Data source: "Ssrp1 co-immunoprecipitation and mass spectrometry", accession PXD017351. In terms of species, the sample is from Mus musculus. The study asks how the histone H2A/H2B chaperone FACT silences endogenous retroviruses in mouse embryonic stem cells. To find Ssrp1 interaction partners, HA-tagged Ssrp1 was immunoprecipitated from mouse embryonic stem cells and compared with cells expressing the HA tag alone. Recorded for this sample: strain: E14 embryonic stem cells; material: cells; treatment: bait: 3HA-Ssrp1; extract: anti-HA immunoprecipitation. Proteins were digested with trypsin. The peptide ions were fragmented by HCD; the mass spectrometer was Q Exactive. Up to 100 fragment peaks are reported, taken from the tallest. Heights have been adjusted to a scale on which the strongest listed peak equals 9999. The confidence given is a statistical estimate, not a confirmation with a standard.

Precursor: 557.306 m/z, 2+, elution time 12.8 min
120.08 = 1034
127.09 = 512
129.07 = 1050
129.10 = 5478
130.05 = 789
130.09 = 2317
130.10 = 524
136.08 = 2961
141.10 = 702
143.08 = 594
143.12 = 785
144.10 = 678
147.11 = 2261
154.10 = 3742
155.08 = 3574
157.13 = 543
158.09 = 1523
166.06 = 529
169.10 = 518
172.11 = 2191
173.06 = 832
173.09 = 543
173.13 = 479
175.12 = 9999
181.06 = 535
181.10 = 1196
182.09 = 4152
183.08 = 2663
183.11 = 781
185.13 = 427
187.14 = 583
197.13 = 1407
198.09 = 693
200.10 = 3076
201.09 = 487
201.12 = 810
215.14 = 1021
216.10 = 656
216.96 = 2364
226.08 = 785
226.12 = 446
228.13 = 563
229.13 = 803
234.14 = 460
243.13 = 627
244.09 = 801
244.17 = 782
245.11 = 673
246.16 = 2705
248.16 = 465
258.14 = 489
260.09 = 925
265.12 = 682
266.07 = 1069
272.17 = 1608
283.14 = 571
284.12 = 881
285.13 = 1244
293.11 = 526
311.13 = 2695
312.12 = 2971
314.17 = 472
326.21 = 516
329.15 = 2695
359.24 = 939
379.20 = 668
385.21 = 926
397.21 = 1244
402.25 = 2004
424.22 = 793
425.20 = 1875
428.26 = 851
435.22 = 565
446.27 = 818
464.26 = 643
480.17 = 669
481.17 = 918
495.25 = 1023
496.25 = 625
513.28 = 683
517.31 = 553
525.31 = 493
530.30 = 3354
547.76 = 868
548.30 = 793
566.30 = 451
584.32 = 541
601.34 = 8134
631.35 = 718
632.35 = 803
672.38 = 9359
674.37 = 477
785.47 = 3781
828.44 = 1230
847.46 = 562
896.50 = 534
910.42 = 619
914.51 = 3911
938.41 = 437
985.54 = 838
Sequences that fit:
1) QAELAAQK(fo)AR [highly likely]
Monoisotopic mass: 1112.5938 Da | Protein match: Arginine and glutamate-rich protein 1 (Arglu1, Q3UL36) | Residues: 179-188 | Taxon: Mus musculus | Stretches of unproven order: none
Peaks accounted for: 175.12 -> y1, 672.38 -> y6, 601.34 -> y5, 182.09 -> b2-H2O, 914.51 -> y8, 785.47 -> y7, 530.30 -> y4, 200.10 -> b2, 312.12 -> b3-NH3, 246.16 -> y2, 311.13 -> b3-H2O, 329.15 -> b3, 183.08 -> b2-NH3, 172.11 -> a2, 402.25 -> y3, 425.20 -> b4-NH3, 158.09 -> y1-NH3, 495.25 -> b5-H2O, 215.14 -> int EL-CO, 985.54 -> y9, 229.13 -> y2-NH3, 424.22 -> b4-H2O, 548.30 -> precursor-H2O²⁺, 243.13 -> int EL, 143.08 -> int AA, 228.13 -> int K(fo)A, 173.09 -> int AE-CO, 157.13 -> int LA-CO, 896.50 -> y8-H2O, 201.09 -> int AE, 314.17 -> int AEL, 185.13 -> int LA